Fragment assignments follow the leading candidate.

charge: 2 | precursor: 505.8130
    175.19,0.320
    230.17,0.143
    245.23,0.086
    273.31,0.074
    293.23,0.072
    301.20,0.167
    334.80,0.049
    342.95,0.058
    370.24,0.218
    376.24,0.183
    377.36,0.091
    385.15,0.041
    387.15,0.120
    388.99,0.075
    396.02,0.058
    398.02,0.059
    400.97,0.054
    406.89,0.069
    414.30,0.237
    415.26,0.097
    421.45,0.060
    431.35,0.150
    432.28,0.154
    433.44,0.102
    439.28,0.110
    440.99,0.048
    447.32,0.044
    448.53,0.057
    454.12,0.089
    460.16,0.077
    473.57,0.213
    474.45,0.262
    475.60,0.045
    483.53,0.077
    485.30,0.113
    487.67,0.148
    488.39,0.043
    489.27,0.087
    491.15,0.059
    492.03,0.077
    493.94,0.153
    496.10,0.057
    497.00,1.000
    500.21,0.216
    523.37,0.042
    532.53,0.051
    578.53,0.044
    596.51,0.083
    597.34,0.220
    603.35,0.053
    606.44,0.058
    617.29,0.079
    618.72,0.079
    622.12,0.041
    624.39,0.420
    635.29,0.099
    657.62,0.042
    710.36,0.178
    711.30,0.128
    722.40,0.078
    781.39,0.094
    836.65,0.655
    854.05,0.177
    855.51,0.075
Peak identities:
y1 +R	175.19
y3 +PD	387.15
y4 +L	500.21
y5 +P	597.34
y6 +L	710.36
b1 +(tmt)-A	301.20
b2 +L	414.30
b4 +PL	624.39
b6 +PD	836.65
y3-NH3	370.24
b4-H2O	606.44
precursor-H2O++	497.00
Putative peptide: (tmt)-ALPLPDR
Reliability: confident
Monoisotopic mass: 1009.6123 Da
Precursor mass error: -0.9 ppm
Backbone bonds with an ion: 5 of 6
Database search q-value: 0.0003
Protein match: Ankyrin repeat and SOCS box protein 6 (ASB6, Q9NWX5)
Protein positions: 398-404
Stretches of unproven order: P5-D6

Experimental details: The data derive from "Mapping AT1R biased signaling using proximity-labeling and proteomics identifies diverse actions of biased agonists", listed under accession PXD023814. Material from Homo sapiens was analysed. Recorded for this sample: material: cells (streptavidin-enriched proximity-labeled proteins); genotype: doxycycline-inducible AT1R-APEX overexpression; extract: biotin-streptavidin enrichment; method: TMT multiplexed labeling, Orbitrap. Digestion enzyme: trypsin. Acquired with CID fragmentation. Fragment masses are of low resolution, good to about 0.5 m/z.